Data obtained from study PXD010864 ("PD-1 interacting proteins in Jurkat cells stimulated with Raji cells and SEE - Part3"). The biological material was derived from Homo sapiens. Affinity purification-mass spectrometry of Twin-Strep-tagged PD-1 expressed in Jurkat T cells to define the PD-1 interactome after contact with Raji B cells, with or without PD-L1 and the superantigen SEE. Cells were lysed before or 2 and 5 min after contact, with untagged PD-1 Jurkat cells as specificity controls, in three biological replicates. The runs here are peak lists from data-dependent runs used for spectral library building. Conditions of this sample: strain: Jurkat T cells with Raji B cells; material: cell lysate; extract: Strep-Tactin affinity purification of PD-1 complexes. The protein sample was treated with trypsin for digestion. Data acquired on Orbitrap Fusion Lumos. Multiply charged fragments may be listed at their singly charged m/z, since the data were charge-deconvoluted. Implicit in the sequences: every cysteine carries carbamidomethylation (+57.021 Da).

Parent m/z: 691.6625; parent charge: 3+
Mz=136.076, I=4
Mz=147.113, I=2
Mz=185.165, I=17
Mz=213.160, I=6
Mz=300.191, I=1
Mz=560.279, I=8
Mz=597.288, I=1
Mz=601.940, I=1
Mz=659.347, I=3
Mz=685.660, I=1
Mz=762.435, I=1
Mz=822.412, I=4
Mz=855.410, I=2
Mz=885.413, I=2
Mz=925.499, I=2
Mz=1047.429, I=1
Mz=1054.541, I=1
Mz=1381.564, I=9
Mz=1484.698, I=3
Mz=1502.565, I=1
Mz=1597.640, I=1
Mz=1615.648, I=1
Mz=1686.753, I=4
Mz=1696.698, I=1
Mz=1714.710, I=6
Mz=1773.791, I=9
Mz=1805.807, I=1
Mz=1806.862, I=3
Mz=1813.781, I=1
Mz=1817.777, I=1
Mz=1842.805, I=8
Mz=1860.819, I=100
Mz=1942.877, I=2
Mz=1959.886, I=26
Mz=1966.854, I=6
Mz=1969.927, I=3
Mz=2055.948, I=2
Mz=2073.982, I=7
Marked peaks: 147.11 y1+; 762.44 y7+; 925.50 y8+; 1054.54 y9+; 1484.70 y13+; 1686.75 y15+; 1773.79 y16+; 1860.82 y17+; 1959.89 y18+; 213.16 b2+; 300.19 b3+; 1714.71 b16+; 1842.81 y17-H2O+; 1942.88 y18-NH3+; 1696.70 b16-H2O+; 185.17 a2+; 685.66 precursor-H2O+++; 136.08 imm(Y)
Candidate: IVSSSDVGHDEYSTQSLVK, carrying a sodium ion in place of a proton (+21.982 Da) at an undetermined site (90%)
Species: Homo sapiens | Neutral mass: 2071.966 Da